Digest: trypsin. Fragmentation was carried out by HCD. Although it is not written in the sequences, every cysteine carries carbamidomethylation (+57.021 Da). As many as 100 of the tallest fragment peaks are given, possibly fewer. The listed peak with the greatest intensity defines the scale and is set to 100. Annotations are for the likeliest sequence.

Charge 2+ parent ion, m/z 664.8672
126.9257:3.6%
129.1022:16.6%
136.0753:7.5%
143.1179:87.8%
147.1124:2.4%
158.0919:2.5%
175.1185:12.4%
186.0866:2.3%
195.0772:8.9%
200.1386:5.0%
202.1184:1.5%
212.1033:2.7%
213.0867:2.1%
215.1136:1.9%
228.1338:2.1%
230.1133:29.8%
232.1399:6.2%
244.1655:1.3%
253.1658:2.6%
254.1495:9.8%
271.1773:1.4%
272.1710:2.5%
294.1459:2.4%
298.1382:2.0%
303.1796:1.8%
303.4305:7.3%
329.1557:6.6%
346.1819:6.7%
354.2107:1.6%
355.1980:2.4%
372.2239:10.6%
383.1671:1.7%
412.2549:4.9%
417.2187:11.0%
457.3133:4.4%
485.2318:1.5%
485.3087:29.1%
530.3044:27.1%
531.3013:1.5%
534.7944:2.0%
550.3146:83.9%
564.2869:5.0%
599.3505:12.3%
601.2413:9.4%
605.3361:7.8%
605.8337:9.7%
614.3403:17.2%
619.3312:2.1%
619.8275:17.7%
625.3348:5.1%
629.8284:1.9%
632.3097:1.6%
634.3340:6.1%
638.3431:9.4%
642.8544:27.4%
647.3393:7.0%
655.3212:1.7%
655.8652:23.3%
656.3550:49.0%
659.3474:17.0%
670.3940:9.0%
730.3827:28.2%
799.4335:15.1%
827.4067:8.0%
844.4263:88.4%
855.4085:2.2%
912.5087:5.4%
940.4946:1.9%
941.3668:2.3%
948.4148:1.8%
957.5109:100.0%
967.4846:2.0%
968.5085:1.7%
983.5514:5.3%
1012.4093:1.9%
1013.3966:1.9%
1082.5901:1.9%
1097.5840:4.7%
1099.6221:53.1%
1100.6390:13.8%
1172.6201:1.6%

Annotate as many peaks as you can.
* 175.12 = y1 +R
* 232.14 = y2 +G
* 346.18 = y3 +N
* 417.22 = y4 +A
* 530.30 = y5 +L
* 659.35 = y6 +E
* 730.38 = y7 +A
* 844.43 = y8 +N
* 957.51 = y9 +L
* 1099.62 = y10 +K[Methyl]
* 550.31 = y10^2
* 614.34 = y11^2 +Q
* 230.11 = b2 +TQ
* 372.22 = b3 +K[Methyl]
* 485.31 = b4 +L
* 599.35 = b5 +N
* 670.39 = b6 +A
* 799.43 = b7 +E
* 912.51 = b8 +L
* 983.55 = b9 +A
* 1097.58 = b10 +N
* 158.09 = y1-NH3
* 215.11 = y2-NH3
* 329.16 = y3-NH3
* 827.41 = y8-NH3
* 1082.59 = y10-NH3
* 605.34 = y11-H2O^2
* 605.83 = y11-NH3^2
* 212.10 = b2-H2O
* 213.09 = b2-NH3
* 354.21 = b3-H2O
* 355.20 = b3-NH3
* 202.12 = a2
* 457.31 = a4
* 655.87 = precursor-H2O^2
* 656.36 = precursor-NH3^2
* 186.09 = int(NA)
* 200.14 = int(LN-CO)
* 228.13 = int(LN)
* 271.18 = int(QK[Methyl])

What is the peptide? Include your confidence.
TQK[Methyl]LNAELANGR, probability 90%

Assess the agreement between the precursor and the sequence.
Expected m/z 664.8677; deviation -0.7 ppm.